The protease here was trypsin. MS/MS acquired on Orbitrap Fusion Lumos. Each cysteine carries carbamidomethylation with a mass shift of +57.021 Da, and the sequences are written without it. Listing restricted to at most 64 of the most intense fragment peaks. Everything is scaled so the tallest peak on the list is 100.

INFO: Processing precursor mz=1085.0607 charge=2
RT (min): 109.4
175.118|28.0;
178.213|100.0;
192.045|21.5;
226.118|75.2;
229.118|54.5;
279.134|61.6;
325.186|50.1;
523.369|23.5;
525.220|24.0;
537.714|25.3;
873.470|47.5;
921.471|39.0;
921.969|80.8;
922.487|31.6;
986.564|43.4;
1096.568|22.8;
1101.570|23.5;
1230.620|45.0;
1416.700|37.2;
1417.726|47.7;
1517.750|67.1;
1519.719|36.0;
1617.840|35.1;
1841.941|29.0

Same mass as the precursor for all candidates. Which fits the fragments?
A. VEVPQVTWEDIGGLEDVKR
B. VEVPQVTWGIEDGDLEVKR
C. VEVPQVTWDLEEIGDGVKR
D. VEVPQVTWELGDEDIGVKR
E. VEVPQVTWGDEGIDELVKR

Candidate A.

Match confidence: 99%
Explained peaks:
m/z 175.118: y1
m/z 873.470: y8
m/z 986.564: y9
m/z 1101.570: y10
m/z 1230.620: y11
m/z 1416.700: y12
m/z 1517.750: y13
m/z 1841.941: y16
m/z 921.471: y16++
m/z 229.118: b2
m/z 325.186: internal-VPQ
m/z 921.969: y16++ iso1